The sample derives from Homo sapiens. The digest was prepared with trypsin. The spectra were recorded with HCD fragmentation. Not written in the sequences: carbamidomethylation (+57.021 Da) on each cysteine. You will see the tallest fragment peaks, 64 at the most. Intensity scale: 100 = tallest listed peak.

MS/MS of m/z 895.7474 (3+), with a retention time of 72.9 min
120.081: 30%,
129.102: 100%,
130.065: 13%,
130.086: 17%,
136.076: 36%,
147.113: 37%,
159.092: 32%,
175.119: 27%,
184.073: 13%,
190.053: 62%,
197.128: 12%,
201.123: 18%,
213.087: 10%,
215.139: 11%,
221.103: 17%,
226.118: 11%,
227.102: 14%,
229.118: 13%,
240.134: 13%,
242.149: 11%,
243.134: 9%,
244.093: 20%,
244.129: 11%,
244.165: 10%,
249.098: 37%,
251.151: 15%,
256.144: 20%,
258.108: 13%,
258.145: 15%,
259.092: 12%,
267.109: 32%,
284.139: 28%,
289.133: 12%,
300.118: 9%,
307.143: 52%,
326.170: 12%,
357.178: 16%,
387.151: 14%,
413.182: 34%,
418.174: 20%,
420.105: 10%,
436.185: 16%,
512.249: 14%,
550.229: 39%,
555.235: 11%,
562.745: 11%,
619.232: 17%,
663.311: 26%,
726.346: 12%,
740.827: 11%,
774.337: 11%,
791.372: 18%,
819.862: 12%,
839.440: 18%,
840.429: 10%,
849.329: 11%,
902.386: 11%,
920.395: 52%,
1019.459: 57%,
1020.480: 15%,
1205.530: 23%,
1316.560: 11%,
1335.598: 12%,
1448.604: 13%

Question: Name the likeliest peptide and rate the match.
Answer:
1) [Acetyl]-M[Oxidation]DDKAFTKELDQWVEQLNECK (0.99)

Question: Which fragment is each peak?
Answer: 120.081 (F immonium); 129.102 (y1-H2O); 130.086 (y1-NH3); 147.113 (y1); 159.092 (W immonium); 190.053 (b1); 267.109 (y4-NH3++); 289.133 (y2-H2O); 307.143 (y2); 357.178 (LDQ internal); 418.174 (y3-H2O); 420.105 (b3); 436.185 (y3); 550.229 (y4); 562.745 (b9++); 619.232 (b5); 663.311 (y5); 740.827 (b12++); 774.337 (y6-NH3); 791.372 (y6)

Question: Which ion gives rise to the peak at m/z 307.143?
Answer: The peak at m/z 307.143 is the ion y2, which here means the last 2 residues (CK), charge 1+.

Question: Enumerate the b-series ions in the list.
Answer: b1, b3, b5, b9 and b12.

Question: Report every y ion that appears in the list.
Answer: y1, y2, y3, y4, y5 and y6.

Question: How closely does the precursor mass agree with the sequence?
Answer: From the calculated m/z, 895.7439, an error of +3.9 ppm follows.